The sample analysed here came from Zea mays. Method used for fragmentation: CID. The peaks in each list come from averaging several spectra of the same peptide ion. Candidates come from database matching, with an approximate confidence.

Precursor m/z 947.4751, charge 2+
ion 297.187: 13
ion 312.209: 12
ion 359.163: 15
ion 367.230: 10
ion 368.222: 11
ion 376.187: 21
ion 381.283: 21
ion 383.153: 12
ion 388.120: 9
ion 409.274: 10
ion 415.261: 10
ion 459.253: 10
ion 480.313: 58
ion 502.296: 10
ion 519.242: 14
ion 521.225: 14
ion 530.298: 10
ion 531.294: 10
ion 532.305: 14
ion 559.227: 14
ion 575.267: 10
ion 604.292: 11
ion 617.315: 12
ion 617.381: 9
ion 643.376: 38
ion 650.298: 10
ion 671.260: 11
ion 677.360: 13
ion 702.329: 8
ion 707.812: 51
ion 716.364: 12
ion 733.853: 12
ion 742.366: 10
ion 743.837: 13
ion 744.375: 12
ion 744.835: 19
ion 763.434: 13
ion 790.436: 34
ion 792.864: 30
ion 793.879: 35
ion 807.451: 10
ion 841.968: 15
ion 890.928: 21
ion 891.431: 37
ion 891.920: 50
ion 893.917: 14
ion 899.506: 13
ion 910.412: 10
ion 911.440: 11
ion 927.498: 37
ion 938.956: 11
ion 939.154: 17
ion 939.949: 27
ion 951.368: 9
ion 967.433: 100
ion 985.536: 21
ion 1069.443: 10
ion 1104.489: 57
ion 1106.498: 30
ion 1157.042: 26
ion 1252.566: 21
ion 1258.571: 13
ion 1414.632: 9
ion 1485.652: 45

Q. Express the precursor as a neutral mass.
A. The m/z less the proton mass (1.00728), all multiplied by 2, is 1892.936 Da.

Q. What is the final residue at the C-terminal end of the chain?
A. Arginine, i.e. R.

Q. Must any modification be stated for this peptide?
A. Yes. To report: carbamidomethylation on C13.

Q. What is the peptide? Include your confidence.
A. IPVVAYFHGGGFC(cam)IGSGR - 0.99

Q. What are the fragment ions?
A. 376.19 y4, 910.41 y9, 967.43 y10, 1104.49 y11, 1414.63 y13, 707.81 y13^2, 1485.65 y14, 792.86 y15^2, 890.93 y17^2, 409.27 b4, 480.31 b5, 643.38 b6, 790.44 b7, 927.50 b8, 359.16 y4-17, 381.28 a4, 899.51 a8, 938.96 precursor-17^2, 367.23 int(PVVA), 530.30 int(PVVAY), 677.36 int(PVVAYF), 891.43 y17^2+i, 891.92 y17^2+2i

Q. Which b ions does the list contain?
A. b4, b5, b6, b7 and b8.

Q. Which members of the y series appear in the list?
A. y4, y9, y10, y11, y13, y14, y15 and y17.